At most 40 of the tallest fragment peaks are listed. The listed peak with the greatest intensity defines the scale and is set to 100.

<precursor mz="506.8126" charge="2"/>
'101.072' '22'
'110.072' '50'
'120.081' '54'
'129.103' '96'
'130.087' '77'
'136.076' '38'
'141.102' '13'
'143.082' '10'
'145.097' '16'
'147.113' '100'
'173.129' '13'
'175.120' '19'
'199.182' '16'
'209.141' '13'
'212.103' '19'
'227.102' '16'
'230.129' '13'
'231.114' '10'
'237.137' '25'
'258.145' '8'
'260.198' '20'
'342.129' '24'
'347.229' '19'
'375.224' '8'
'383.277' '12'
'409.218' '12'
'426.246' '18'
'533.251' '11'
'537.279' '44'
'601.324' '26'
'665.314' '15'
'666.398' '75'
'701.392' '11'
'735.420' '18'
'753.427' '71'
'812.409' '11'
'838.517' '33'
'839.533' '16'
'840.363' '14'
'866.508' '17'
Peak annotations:
- 147.11: y1 +K
- 260.20: y2 +L
- 347.23: y3 +S
- 383.28: b3 +LIR
- 666.40: b6 +APD
- 753.43: b7 +S
- 866.51: b8 +L
- 129.10: y1-H2O
- 130.09: y1-NH3
- 735.42: b7-H2O
- 199.18: a2
- 838.52: a8
Best match: LIRAPDSLK
Probability correct: 95%
Could also be: none
Calculated mass: 1011.6077 Da
Error: +2.9 ppm
Explained intensity: 50%
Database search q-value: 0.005
Stretches of unproven order: L1-R3, A4-D6

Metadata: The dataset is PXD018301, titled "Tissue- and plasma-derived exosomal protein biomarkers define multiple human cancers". Species in the dataset: Homo sapiens and Mus musculus. Recorded for this sample: material: exosomes from cell culture supernatant; extract: sequential ultracentrifugation, tryptic digest. Enzyme used for proteolysis: trypsin. Fragmentation used: HCD.